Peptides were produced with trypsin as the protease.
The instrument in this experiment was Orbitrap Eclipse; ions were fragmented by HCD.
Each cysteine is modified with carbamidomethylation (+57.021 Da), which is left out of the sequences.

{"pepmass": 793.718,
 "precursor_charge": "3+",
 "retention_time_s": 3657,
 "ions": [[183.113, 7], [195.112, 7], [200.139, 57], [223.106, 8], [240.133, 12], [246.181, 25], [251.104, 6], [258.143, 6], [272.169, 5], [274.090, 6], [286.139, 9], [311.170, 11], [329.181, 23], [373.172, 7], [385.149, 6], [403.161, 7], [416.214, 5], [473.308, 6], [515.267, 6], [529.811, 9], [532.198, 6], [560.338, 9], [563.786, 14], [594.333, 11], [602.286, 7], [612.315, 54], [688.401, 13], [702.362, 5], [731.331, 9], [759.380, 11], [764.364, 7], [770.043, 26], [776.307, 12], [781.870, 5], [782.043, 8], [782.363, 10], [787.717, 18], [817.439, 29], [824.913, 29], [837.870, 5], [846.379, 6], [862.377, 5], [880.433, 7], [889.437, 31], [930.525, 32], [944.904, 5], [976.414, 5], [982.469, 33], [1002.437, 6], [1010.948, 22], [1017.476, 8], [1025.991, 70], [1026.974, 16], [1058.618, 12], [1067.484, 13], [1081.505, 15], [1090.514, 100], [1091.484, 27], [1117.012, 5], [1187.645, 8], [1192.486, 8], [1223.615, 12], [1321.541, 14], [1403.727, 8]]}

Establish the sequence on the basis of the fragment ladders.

For precursor m/z 793.718 and charge 3+: neutral mass 2378.132 Da.

Reading the y ions from the C-terminus, with water plus a proton (19.018) as the start:
y2 246.181: +227.163 = a gap (could be K + V, in either order)
y4 473.308: +227.127 = a gap (could be A + R, or L/I + N, or Q + V, in either order)
y5 560.338: +87.030 = S
y6 688.401: +128.063 = Q
y7 817.439: +129.038 = E
y8 930.525: +113.086 = L/I
y9 1058.618: +128.093 = K
y10 1187.645: +129.027 = E
y12 1403.727: +216.082 = a gap (could be D + T, or E + S, in either order)
Last y -> MH+ (whole peptide): 975.41 = residues not identified by this step

Start at 1.007 (a proton) and follow the b series from the N-terminus:
b2 200.139: +199.132 = a gap (could be A + K, in either order)
b3 329.181: +129.042 = E
b4 416.214: +87.033 = S
b5 602.286: +186.072 = W
b6 731.331: +129.045 = E
b7 862.377: +131.046 = M
b8 976.414: +114.037 = N
b10 1192.486: +216.072 = a gap (could be D + T, or E + S, in either order)
b11 1321.541: +129.055 = E

Sequence with mass gaps: [199.132 Da]ESWEMN[216.072 Da]EKLEQS[227.127 Da][227.163 Da]. Any L could be I.

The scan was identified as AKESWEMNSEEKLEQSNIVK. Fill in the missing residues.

199.132: AK, 199.132 by calculation
216.072: SE, 216.075 by calculation
227.127: NI, 227.127 by calculation
227.163: VK, 227.163 by calculation
Total: 2378.142 Da calculated, 2378.132 Da from the precursor.

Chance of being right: 0.99
Identified fragments:
- y2, 246.18
- y4, 473.31
- y5, 560.34
- y6, 688.40
- y7, 817.44
- y8, 930.53
- y9, 1058.62
- y9^2+, 529.81
- y10, 1187.65
- y10^2+, 594.33
- y12, 1403.73
- y12^2+, 702.36
- y13^2+, 759.38
- y14^2+, 824.91
- y15^2+, 889.44
- y16^2+, 982.47
- y17^2+, 1025.99
- y18^2+, 1090.51
- y19^3+, 770.04
- b2, 200.14
- b3, 329.18
- b4, 416.21
- b5, 602.29
- b6, 731.33
- b7, 862.38
- b8, 976.41
- b10, 1192.49
- b11, 1321.54
- b13^2+, 781.87
- b14^2+, 846.38
- b17^2+, 1010.95
- b18^2+, 1067.48
- b19^2+, 1117.01
- y15-H2O^2+, 880.43
- y17-NH3^2+, 1017.48
- y18-H2O^2+, 1081.51
- b2-NH3, 183.11
- b3-H2O, 311.17
- b14-NH3^2+, 837.87
- b16-H2O^2+, 944.90
- b17-NH3^2+, 1002.44
- p-H2O^3+, 787.72
- internal KE-H2O, 240.13
- internal KE, 258.14
- internal ESW-H2O, 385.15
- internal ESW, 403.16